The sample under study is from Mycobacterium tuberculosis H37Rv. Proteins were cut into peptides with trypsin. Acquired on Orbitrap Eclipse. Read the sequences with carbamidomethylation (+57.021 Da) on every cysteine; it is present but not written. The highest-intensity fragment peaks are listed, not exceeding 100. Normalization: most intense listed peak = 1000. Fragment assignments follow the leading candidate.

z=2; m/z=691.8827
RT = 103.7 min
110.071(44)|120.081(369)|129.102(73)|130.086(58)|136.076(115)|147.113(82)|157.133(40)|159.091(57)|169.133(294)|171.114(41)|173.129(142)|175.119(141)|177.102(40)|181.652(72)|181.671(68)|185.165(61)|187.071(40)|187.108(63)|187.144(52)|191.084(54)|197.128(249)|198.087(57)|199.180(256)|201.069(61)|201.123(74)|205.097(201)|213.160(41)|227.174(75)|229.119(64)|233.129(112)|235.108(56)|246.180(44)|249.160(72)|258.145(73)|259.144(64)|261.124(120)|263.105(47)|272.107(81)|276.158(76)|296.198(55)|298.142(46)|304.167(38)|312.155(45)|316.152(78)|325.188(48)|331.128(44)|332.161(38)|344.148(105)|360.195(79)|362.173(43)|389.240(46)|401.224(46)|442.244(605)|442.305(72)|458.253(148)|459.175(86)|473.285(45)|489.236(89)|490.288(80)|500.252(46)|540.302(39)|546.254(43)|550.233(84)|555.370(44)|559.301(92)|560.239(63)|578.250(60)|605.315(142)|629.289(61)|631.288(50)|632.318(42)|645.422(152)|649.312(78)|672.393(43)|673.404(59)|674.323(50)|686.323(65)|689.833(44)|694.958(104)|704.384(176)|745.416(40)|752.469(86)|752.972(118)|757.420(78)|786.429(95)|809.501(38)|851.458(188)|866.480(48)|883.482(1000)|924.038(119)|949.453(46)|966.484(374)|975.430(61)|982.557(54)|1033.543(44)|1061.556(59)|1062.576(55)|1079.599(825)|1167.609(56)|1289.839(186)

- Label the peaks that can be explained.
  y1 +R (175.119) | y3 +PW (458.253) | y4 +T (559.301) | y5 +L (672.393) | y6 +N (786.429) | y7 +P (883.482) | y7 2+ (442.244) | y8 +V (982.557) | y9 +P (1079.599) | y9 2+ (540.302) | b2 +FG (205.097) | b3 +V (304.167) | b4 +P (401.224) | y9-NH3 (1062.576) | a2 (177.102) | internal VPV (296.198) | internal PNL (325.188) | imm F (120.081) | imm W (159.091)

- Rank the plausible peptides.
  FGVPVPNLTPWR
Confidence: very high, 99%

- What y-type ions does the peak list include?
  y1, y3, y4, y5, y6, y7, y8 and y9.